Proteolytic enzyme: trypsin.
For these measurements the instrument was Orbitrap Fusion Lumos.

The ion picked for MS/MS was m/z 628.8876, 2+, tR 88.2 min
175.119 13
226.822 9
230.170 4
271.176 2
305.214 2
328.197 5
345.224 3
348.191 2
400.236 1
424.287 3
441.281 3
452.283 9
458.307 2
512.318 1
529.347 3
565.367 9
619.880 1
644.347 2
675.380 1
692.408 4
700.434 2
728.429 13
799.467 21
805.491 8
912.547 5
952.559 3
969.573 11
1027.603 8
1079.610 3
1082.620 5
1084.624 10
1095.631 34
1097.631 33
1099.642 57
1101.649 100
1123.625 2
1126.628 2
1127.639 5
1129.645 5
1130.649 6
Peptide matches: {"(+304.21)-FLYALGIR": "confident, 99%"}
Modified residues: a TMTpro tag on the N-terminus
Elemental formula: C55[13C]7H98N12[15N]2O13
Precursor error: -0.5 ppm
Backbone bonds with an ion: 7 of 7
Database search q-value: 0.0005
Labelled peaks: 175.119 = y1; 271.176 = y2-NH3; 305.214 = whole tag; 328.197 = y3-NH3; 345.224 = y3; 348.191 = int. LYA; 424.287 = a1; 441.281 = y4-NH3; 452.283 = b1; 458.307 = y4; 512.318 = y5-NH3; 529.347 = y5; 565.367 = b2; 619.880 = prec-H2O++; 675.380 = y6-NH3; 692.408 = y6; 700.434 = a3; 728.429 = b3; 799.467 = b4; 805.491 = y7; 912.547 = b5; 969.573 = b6